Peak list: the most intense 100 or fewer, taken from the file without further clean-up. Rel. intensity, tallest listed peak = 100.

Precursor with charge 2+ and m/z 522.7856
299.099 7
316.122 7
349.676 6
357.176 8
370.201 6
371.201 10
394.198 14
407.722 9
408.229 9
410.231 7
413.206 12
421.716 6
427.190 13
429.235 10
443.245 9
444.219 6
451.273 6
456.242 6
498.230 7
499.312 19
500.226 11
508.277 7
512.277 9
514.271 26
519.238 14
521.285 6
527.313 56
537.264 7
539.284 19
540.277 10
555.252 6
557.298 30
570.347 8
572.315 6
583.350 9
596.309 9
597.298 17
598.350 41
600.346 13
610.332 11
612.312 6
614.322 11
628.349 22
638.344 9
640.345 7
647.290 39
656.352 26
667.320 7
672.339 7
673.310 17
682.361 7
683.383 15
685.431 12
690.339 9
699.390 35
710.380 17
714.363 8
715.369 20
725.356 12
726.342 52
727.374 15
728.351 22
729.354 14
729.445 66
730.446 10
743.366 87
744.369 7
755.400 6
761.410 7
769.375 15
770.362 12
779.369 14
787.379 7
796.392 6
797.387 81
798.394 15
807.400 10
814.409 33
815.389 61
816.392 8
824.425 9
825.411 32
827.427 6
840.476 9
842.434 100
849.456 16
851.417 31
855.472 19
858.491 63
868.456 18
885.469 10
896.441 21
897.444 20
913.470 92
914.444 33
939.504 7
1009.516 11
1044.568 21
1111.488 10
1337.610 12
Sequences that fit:
1. WEKLGEVAL (confidence 99%)
Formula: C49H77N11O14 | Share of listed intensity explained: 43% | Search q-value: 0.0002 | From protein: Coatomer subunit alpha (COPA, P53621) | Protein's organism: Homo sapiens | Neutral mass: 1043.557 Da | Order not fixed by the main ion series: none
Interpreted peaks: 842.434 = b(7); 913.470 = b(8); 743.366 = b(6); 729.445 = y(7); 858.491 = y(8); 726.342 = b(6)-17; 825.411 = b(7)-17; 557.298 = b(4); 514.271 = p-17^2; 896.441 = b(8)-17; 1044.568 = p; 897.444 = b(8)-17+i; 715.369 = a(6); 539.284 = b(4)-18; 597.298 = b(5)-17; 427.190 = b(3)-17; 725.356 = b(6)-18; 413.206 = b(7)-17^2; 614.322 = b(5); 885.469 = a(8); 540.277 = b(4)-17; 730.446 = y(7)+i; 840.476 = y(8)-18; 596.309 = b(5)-18; 824.425 = b(7)-18; 357.176 = GEVA internal; 744.369 = b(6)+i; 316.122 = b(2); 444.219 = b(3); 421.716 = b(7)^2

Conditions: This sample is of Homo sapiens origin. Sample details: material: pleural effusion cells; clinical group: epithelioid malignant pleural mesothelioma; extract: HLA class I peptides (W6/32 immunoprecipitation). Digestion enzyme: none used. Data acquired on Bruker Daltonics timsTOF series.